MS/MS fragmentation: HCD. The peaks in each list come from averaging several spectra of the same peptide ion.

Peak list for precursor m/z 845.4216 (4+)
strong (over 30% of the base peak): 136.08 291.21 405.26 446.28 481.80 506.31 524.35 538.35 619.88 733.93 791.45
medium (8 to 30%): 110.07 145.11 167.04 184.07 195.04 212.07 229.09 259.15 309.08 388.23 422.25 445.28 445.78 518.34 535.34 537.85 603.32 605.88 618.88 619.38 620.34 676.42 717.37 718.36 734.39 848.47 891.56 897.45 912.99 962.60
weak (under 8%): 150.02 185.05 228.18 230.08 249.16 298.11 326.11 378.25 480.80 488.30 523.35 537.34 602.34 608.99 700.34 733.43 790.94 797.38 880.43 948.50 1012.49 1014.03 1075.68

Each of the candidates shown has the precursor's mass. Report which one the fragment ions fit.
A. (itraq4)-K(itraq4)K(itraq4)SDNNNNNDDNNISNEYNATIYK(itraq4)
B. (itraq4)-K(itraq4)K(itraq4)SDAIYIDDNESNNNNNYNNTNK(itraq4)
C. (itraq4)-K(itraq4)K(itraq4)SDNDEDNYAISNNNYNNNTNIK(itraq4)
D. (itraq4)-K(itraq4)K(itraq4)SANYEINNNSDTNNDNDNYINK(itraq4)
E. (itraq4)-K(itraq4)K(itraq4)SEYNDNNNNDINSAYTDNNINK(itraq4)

(itraq4)-K(itraq4)K(itraq4)SDAIYIDDNESNNNNNYNNTNK(itraq4), labeled B.

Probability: 99%
Ions assigned: [(291.21, "y1+"), (405.26, "y2+"), (506.31, "y3+"), (620.34, "y4+"), (734.39, "y5+"), (897.45, "y6+"), (891.56, "b4+"), (446.28, "b4++"), (962.60, "b5+"), (481.80, "b5++"), (1075.68, "b6+"), (538.35, "b6++"), (619.88, "b7++"), (676.42, "b8++"), (733.93, "b9++"), (791.45, "b10++"), (848.47, "b11++"), (912.99, "b12++"), (608.99, "b12+++"), (388.23, "y2-NH3+"), (488.30, "y3-H2O+"), (602.34, "y4-H2O+"), (603.32, "y4-NH3+"), (717.37, "y5-NH3+"), (880.43, "y6-NH3+"), (229.09, "NN internal"), (230.08, "DN internal"), (136.08, "Imm-Y"), (145.11, "intact tag"), (718.36, "y5-NH3+ iso1")]